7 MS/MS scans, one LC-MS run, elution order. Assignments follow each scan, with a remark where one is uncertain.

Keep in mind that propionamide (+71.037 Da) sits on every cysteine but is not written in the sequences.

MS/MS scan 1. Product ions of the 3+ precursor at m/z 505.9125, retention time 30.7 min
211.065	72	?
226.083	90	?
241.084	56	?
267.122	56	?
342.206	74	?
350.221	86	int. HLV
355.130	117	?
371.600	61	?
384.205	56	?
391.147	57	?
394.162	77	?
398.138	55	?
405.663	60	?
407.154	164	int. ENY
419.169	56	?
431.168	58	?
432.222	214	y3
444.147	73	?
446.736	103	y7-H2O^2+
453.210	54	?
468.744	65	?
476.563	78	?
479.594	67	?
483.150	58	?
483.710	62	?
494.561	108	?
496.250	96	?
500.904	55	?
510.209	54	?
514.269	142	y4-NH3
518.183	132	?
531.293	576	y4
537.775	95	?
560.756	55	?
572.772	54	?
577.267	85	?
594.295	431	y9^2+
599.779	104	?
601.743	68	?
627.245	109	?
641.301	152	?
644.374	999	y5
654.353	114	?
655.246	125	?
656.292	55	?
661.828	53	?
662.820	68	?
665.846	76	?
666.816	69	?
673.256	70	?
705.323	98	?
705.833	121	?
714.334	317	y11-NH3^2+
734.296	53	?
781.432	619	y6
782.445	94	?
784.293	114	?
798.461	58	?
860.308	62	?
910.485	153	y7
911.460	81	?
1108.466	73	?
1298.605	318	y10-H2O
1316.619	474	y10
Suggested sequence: AQENYEHLVEQR
Confidence: 99%
Not ruled out: none close
Precursor mass error: +2.8 ppm

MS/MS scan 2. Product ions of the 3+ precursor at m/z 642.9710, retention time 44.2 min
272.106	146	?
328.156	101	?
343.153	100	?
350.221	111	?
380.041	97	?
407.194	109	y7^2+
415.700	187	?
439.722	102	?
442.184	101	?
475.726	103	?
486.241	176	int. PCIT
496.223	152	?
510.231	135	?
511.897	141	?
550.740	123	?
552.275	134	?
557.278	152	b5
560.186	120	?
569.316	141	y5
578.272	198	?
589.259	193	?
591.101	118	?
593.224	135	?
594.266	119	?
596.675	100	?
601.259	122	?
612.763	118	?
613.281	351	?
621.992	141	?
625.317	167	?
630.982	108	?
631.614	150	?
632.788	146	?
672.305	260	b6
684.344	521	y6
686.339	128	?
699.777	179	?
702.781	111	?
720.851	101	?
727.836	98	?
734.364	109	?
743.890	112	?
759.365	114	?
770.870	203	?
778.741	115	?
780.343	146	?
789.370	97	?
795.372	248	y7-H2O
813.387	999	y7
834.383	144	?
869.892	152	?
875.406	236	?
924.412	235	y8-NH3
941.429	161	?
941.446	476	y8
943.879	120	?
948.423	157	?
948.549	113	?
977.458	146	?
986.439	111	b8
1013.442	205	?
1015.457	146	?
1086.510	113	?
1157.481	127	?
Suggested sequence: APCITDWQQEDGTVHR
Confidence: 90%
Not ruled out: none close
Precursor mass error: +11.5 ppm

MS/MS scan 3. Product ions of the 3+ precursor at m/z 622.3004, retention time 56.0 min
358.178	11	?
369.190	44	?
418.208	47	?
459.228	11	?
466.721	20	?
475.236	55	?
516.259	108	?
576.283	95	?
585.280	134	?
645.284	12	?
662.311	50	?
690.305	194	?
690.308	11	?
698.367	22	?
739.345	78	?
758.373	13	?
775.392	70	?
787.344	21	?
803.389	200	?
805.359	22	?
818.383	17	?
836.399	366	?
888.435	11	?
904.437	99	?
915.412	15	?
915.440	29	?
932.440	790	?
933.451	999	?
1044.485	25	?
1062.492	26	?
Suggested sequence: not identified

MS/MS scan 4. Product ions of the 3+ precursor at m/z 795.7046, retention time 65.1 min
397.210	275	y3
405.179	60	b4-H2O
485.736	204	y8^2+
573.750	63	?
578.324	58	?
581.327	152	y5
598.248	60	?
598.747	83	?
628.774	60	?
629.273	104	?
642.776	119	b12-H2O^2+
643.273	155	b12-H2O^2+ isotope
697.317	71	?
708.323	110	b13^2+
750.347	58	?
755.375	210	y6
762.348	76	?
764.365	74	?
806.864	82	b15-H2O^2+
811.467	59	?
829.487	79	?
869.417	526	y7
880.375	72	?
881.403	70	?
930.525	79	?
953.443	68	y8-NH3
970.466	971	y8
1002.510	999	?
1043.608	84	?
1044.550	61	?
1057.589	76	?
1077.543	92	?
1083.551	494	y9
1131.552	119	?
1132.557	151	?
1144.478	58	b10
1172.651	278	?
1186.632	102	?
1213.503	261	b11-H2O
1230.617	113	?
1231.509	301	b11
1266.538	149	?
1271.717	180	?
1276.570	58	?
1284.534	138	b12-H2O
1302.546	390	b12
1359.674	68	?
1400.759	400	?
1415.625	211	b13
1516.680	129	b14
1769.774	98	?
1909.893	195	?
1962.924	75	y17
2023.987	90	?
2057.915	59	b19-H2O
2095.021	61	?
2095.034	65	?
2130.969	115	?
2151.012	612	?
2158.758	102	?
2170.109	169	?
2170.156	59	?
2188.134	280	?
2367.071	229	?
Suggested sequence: SFSTFDKDTDSAITNCALSYK
Confidence: 99%
Not ruled out: none close
Precursor mass error: +3.3 ppm

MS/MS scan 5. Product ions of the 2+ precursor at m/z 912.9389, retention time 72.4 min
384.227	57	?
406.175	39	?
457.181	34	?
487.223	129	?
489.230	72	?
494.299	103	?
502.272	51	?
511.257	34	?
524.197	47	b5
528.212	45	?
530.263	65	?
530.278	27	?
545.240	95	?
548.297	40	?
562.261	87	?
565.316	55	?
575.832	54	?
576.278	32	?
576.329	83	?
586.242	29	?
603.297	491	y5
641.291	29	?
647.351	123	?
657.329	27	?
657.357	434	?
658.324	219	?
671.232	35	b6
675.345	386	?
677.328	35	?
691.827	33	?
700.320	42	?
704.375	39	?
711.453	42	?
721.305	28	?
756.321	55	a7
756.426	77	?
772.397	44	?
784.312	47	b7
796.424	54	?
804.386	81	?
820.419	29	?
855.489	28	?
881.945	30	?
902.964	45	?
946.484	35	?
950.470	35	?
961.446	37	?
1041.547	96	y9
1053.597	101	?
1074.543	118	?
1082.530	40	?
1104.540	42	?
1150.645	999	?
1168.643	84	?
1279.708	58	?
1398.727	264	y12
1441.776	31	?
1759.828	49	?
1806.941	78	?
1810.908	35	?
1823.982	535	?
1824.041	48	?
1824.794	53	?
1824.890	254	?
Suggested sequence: (pyro)-QEDAPM(ox)IEPLVPEETK
Confidence: 90%
Not ruled out: none close
Precursor mass error: +7.3 ppm

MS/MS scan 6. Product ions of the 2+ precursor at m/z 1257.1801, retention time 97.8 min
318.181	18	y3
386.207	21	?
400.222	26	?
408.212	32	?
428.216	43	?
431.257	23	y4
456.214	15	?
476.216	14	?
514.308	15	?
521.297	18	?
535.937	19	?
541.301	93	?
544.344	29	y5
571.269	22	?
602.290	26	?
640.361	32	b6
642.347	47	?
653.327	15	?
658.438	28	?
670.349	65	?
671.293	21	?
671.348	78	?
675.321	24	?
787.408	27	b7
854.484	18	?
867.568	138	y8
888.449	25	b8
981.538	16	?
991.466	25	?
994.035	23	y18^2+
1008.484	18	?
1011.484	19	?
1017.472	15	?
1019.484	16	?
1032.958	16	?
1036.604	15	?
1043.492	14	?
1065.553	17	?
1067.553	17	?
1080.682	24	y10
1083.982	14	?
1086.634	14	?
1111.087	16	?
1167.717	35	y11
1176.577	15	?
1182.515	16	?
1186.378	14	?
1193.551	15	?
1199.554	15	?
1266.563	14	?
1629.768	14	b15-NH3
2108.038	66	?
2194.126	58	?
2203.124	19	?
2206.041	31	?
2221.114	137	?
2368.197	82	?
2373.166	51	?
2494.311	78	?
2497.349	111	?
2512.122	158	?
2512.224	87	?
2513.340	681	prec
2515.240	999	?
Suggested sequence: VELNALM(ox)TDETISNVPILILGNK
Confidence: 90%
Not ruled out: none close
Precursor mass error: -0.1 ppm

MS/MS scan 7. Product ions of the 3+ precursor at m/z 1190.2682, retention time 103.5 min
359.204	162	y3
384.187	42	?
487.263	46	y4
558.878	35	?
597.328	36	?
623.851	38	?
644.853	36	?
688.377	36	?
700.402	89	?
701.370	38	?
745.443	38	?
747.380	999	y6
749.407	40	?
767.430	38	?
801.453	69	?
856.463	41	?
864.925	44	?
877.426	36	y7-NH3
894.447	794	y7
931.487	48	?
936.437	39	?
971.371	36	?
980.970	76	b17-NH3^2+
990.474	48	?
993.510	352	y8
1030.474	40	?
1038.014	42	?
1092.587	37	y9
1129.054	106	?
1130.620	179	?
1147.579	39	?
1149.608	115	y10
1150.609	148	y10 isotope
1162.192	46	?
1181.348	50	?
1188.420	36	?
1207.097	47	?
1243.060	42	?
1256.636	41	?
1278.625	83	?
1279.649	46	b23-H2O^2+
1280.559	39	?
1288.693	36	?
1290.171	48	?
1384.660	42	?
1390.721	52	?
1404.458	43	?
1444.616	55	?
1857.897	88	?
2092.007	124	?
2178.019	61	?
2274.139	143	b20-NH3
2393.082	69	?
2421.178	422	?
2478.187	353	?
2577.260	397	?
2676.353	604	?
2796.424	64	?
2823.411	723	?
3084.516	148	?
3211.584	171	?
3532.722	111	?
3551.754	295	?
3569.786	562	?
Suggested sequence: YRCELINGIEDESVALTLSLEGVVFPYQPSR
Confidence: 90%
Not ruled out: none close
Precursor mass error: -2.6 ppm

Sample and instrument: The sample material stems from Homo sapiens. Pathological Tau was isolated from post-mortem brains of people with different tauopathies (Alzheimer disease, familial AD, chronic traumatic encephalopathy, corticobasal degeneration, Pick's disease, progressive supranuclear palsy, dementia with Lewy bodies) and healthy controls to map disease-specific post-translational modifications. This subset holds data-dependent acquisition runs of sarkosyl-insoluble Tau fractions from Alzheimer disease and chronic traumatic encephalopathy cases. Experimental condition: material: cerebral cortex; clinical group: Alzheimer disease; extract: sarkosyl-insoluble fraction. Proteins were digested with trypsin. The spectra were recorded on timsTOF Pro.